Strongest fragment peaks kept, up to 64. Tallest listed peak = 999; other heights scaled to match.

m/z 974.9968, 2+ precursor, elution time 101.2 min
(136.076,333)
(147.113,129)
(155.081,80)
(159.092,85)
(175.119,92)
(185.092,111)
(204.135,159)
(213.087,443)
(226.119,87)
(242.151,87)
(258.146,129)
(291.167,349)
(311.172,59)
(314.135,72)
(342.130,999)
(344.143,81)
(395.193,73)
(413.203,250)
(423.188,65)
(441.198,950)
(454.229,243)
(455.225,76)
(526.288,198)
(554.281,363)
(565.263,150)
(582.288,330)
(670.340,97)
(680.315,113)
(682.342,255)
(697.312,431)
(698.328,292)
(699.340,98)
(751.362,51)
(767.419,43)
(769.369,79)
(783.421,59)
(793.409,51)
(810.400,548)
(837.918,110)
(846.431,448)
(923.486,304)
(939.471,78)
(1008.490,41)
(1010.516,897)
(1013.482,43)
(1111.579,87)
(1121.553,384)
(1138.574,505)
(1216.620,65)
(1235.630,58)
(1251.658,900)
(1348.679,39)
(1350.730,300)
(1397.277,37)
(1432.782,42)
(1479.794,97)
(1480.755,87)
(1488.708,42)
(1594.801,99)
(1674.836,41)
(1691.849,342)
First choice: SGIPDEVLQSILDQYSGK (firm)
Mods: none; Molecular formula: C85H137N21O31; Calculated mass: 1947.9789 Da; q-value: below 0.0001; Source protein: Zinc finger protein 281 (Znf281, Q99LI5); Protein positions: 597-614; Species: Mus musculus; Residues the ladder does not order: S1-I3, D5-E6
Identified fragments: {"147.113": "y1+", "204.135": "y2+", "291.167": "y3+", "454.229": "y4+", "582.288": "y5+", "697.312": "y6+", "810.400": "y7+", "923.486": "y8+", "1010.516": "y9+", "1138.574": "y10+", "1251.658": "y11+", "1350.730": "y12+", "1594.801": "y14+", "1691.849": "y15+", "846.431": "y15++", "258.146": "b3+", "698.328": "b7+", "939.471": "b9+", "565.263": "y5-NH3+", "1121.553": "y10-NH3+", "1674.836": "y15-NH3+", "837.918": "y15-NH3++", "793.409": "b8-H2O+", "1008.490": "b10-H2O+", "670.340": "a7+", "185.092": "int. PD-CO", "213.087": "int. PD", "242.151": "int. LQ", "342.130": "int. PDE", "344.143": "int. DEV", "441.198": "int. PDEV", "554.281": "int. PDEVL", "682.342": "int. PDEVLQ", "136.076": "imm Y"}

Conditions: The sample material stems from Mus musculus. The sample: material: nuclear extract; extract: GFP-trap immunoprecipitate. Proteolysis: trypsin. Peptides were fragmented with HCD and the spectra were recorded on Q Exactive HF-X.